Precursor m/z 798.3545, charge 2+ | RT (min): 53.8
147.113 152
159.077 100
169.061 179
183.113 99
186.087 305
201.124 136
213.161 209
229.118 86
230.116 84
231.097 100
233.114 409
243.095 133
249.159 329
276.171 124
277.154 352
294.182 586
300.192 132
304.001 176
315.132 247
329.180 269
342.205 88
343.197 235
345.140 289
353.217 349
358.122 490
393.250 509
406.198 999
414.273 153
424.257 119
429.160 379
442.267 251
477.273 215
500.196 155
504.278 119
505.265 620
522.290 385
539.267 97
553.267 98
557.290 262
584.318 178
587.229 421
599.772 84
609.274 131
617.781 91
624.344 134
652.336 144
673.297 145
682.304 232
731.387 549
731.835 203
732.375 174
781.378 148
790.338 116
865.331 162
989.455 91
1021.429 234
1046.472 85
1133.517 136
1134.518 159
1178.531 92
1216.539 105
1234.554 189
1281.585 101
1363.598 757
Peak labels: no ion series assigned
Peptide matches: none found

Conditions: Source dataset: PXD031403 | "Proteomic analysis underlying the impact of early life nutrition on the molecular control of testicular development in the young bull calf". Organism: Bos taurus. Sample conditions: material: testes parenchyma. Digestion enzyme: trypsin. Recorded with HCD fragmentation (instrument: Q Exactive).